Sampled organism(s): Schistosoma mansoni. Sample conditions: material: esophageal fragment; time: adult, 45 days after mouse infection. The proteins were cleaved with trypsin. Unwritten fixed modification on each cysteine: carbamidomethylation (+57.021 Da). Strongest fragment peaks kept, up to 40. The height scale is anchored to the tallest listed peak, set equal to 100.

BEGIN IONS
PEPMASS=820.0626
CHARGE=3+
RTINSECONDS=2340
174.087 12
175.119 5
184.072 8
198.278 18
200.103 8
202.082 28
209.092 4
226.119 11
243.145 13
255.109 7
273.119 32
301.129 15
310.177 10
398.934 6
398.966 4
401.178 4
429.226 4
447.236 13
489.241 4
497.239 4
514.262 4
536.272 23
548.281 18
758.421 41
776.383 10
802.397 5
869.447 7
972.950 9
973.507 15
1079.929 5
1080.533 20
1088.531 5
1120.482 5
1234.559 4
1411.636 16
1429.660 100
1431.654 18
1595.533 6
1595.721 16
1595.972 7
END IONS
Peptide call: NSAQLSWNKPEDDGGTPITHYK
Confidence: 99%
PTMs: none
Monoisotopic mass: 2457.1561 Da
Precursor error: +4.0 ppm
Matched intensity: 67%
Observed mass: 2457.166 Da
Residues whose order the peaks leave open: N1-S2, S6-K9, P10-D12, G14-T16, P17-I18, Y21-K22
Marked peaks: 174.09 = a2, 184.07 = b2-H2O, 200.10 = internal AQ, 202.08 = b2, 243.15 = internal NK, 255.11 = b3-H2O, 273.12 = b3, 301.13 = internal WN, 310.18 = y2, 401.18 = b4, 429.23 = y3-H2O, 447.24 = y3, 497.24 = b5-NH3, 514.26 = b5, 548.28 = y4, 758.42 = y6, 972.95 = y17 2+, 973.51 = y9, 1088.53 = y10, 1411.64 = y13-H2O, 1429.66 = y13